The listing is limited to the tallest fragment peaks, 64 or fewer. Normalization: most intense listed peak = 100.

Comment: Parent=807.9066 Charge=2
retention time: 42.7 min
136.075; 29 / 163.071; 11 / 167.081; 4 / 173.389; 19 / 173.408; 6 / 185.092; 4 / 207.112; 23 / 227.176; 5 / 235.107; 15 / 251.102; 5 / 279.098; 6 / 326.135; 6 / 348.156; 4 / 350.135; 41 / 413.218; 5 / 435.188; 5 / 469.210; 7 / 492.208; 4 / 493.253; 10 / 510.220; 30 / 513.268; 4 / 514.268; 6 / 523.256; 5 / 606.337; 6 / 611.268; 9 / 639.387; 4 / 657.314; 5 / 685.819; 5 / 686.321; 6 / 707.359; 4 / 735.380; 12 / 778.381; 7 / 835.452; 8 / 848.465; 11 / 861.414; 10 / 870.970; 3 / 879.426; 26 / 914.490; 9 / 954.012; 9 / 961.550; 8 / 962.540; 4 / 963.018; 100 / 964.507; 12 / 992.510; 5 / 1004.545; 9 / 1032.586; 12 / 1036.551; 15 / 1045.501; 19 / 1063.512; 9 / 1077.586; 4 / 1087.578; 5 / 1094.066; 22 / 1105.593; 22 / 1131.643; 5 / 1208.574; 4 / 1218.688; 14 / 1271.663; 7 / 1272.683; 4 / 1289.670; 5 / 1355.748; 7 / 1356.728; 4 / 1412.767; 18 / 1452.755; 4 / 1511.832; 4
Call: LLPPFATTYTPSYSG, 90%
Modifications: none; Chemical formula: C77H111N15O23; Monoisotopic mass: 1613.7977 Da; Precursor error: +0.6 ppm; Intensity explained: 23%; Protein match: cytochrome-c oxidase (ctaC2, A0A0D8FR91); Residues: 273-287; Protein's organism: Ferrimicrobium acidiphilum; Measured neutral mass: 1613.799 Da; Termini: one end was not made by the enzyme
Matched peaks:
  510.220 y5
  136.075 Imm-Y
  1105.593 b10
  163.071 y2
  611.268 y6
  1004.545 b9
  1271.663 b12-H2O
  326.135 y3
  514.268 internal PPFAT
  1087.578 b10-H2O
  1289.670 b12
  435.188 internal PSYS
  413.218 internal PPFA
  227.176 b2
  639.387 b6
  348.156 internal PSY
  492.208 y5-H2O

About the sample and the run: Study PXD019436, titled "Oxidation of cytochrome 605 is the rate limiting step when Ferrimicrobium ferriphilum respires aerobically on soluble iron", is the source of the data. The origin of the sample is Ferrimicrobium acidiphilum DSM 19497. Sample conditions: run type: fraction series; strain: DSM 19497; material: cells; fraction: basic reverse phase fraction 04. Digestion was done with trypsin. Instrument: Orbitrap Fusion, HCD.